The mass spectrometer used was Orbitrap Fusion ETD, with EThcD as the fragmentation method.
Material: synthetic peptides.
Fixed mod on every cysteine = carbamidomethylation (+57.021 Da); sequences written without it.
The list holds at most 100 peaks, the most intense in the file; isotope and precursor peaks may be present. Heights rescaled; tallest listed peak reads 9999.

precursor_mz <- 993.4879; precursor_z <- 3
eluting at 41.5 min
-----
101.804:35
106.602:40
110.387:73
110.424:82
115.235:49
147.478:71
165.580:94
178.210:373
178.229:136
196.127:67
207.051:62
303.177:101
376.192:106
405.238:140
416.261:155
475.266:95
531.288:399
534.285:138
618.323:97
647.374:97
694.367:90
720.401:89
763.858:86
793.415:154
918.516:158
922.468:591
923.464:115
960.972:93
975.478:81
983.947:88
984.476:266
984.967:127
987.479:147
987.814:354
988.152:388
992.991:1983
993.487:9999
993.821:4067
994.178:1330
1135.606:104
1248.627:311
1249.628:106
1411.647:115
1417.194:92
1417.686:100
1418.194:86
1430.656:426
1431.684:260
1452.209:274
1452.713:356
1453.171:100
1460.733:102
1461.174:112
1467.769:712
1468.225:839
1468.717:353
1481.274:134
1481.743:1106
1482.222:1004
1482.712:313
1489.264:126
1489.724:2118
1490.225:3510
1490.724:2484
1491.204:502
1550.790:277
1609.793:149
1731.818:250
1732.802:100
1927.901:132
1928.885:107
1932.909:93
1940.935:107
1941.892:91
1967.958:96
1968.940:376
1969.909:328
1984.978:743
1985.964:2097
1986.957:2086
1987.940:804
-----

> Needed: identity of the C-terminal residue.
Arginine, i.e. R.

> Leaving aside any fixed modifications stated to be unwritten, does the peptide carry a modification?
No, nothing to report.

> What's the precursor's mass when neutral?
The calculation (m/z − 1.00728) × 3 returns 2977.442 Da.

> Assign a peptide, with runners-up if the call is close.
ERLDYVEEHQNLSTNSETLGIEVFR
Confidence: 99%

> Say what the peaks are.
303.177 c(2) | 405.238 z(3) | 416.261 c(3) | 531.288 c(4) | 534.285 z(4) | 647.374 z(5) | 720.401 y(6) | 763.858 b(12)^2+ | 793.415 c(6) | 918.516 z(8) | 922.468 c(7) | 923.464 c(7) isotope | 987.479 precursor-H2O^3+ | 987.814 precursor-NH3^3+ | 988.152 precursor-NH3^3+ isotope | 993.487 precursor^3+ | 993.821 precursor^3+ isotope | 1248.627 z(11) | 1249.628 z(11) isotope | 1417.194 z(24)^2+ | 1417.686 z(24)^2+ isotope | 1418.194 z(24)^2+ 2nd isotope | 1430.656 c(11) | 1489.724 precursor^2+ | 1490.225 precursor^2+ isotope | 1490.724 precursor^2+ 2nd isotope | 1731.818 c(14) | 1932.909 c(16)

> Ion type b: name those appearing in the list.
b12.

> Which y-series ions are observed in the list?
y6.